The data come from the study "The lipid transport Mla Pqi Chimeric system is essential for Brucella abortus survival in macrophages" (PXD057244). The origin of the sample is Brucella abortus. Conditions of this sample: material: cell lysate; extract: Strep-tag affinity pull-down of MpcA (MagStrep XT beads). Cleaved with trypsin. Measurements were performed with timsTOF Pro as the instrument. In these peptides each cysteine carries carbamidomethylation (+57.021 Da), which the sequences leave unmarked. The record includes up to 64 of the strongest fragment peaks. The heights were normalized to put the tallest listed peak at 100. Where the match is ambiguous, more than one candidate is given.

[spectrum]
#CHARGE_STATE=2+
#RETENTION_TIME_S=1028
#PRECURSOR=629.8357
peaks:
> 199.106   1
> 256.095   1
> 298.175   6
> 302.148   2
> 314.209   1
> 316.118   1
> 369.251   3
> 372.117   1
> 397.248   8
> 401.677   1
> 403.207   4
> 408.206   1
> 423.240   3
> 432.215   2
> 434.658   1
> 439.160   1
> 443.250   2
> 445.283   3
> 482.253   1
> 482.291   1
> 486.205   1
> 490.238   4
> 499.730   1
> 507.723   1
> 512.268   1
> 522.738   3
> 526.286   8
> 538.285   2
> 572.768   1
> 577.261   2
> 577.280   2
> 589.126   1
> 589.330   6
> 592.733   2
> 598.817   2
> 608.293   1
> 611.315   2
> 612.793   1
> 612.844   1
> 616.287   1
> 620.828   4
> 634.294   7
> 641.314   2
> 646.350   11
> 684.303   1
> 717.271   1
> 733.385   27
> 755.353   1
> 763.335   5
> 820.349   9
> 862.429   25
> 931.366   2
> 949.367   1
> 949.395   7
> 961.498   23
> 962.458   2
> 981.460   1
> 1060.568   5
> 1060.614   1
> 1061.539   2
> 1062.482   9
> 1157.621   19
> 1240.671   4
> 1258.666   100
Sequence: TPVVESGGSGAGIK
Match confidence: 0.99
Close rivals: n/a
PTMs: none
Calculated monoisotopic mass: 1257.6565 Da
Mass error: +0.3 ppm
Share of listed intensity explained: 70%
Bonds covered: 8 of 13
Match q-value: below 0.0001
From protein: Phosphate ABC transporter, phosphate-binding protein (BruAb1_2113, Q57AC5)
Location: 56-69
Protein's organism: Brucella abortus
Observed mass: 1257.657 Da
Stretches of unproven order: G8-S9, G10-K14
Matched peaks: 199.11 -> b2 | 298.18 -> b3 | 369.25 -> a4 | 397.25 -> b4 | 445.28 -> y5 | 526.29 -> b5 | 589.33 -> y7 | 620.83 -> prec-H2O(2+) | 646.35 -> y8 | 733.39 -> y9 | 862.43 -> y10 | 961.50 -> y11 | 981.46 -> b12-H2O | 1060.57 -> y12 | 1157.62 -> y13 | 1258.67 -> prec